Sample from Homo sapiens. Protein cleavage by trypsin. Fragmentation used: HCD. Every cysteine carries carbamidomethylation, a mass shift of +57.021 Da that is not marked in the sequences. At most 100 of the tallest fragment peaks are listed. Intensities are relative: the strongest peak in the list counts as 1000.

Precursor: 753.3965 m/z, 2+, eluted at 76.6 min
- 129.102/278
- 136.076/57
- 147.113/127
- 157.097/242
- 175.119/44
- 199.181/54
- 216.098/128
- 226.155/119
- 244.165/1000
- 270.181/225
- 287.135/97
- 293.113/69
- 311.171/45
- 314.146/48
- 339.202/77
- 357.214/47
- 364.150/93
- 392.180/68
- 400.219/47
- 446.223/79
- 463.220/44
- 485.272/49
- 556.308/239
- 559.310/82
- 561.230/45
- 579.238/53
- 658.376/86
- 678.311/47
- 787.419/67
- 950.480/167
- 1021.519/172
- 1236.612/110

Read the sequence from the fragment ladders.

The precursor m/z of 753.3965 at charge 2+ translates to a neutral mass of 1504.778 Da.

The y-ion series, read from the C-terminus, with a start of 19.018 (water plus a proton):
y1 147.113: +128.095 = K
y2 244.165: +97.052 = P
y4 446.223: +202.058 = possibly A + M, or D + S (order not shown)
y5 559.310: +113.087 = L/I
y6 658.376: +99.066 = V
y7 787.419: +129.043 = E
y8 950.480: +163.061 = Y
y9 1021.519: +71.039 = A
y11 1236.612: +215.093 = possibly N + T, or Q + S (order not shown)
End of the y ladder to MH+: 269.17 = possibly L/I + R (order not shown)

b ladder (N-terminus first), start = proton (1.007):
b? 157.097: +156.090 = possibly R, or G + V (order not shown)
b? 270.181: +113.084 = L/I
b? 357.214: +87.033 = S
b? 485.272: +128.058 = Q
b? 556.308: +71.036 = A

From these steps alone: [gap 156.090]LSQAYEVL[gap 202.058]PK. L stands for leucine or isoleucine, which have the same mass.

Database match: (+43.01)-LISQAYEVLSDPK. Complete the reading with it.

(+43.01)-L accounts for the 156.090 gap (calc. 156.090).
SD accounts for the 202.058 gap (calc. 202.059).
The whole peptide comes to 1504.777 Da, against 1504.778 measured.

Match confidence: almost certain
Peaks accounted for:
147.113 y1
244.165 y2
446.223 y4
559.310 y5
658.376 y6
787.419 y7
950.480 y8
1021.519 y9
1236.612 y11
157.097 b1
270.181 b2
357.214 b3
485.272 b4
556.308 b5
226.155 y2-18
339.202 b3-18
129.102 a1
216.098 int SQ
287.135 int SQA
293.113 int YE
364.150 int AYE
392.180 int YEV
400.219 int ISQA
463.220 int AYEV
136.076 immonium Y